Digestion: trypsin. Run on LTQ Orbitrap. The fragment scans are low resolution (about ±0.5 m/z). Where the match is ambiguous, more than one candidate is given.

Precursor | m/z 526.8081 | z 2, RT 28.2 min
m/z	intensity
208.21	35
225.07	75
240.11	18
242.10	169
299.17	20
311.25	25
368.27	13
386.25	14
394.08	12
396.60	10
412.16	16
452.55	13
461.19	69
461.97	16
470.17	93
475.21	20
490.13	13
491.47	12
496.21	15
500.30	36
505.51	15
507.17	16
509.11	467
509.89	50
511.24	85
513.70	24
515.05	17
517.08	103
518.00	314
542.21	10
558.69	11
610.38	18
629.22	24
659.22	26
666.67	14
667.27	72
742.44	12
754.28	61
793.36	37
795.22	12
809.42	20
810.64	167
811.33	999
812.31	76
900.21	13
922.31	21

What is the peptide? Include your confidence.
LQGSGVSLASK(+6.02) [99%]

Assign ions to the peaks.
240.11 y2
311.25 y3
511.24 y5
667.27 y7
754.28 y8
811.33 y9
470.17 y10^2
242.10 b2
299.17 b3
629.22 b7
793.36 y9-H2O
461.19 y10-H2O^2
225.07 b2-NH3
518.00 precursor-H2O^2
812.31 y9+i

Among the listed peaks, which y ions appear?
y2, y3, y5, y7, y8, y9 and y10.

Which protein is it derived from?
AHNAK nucleoprotein (Ahnak, E9Q616), residues 5614 to 5624.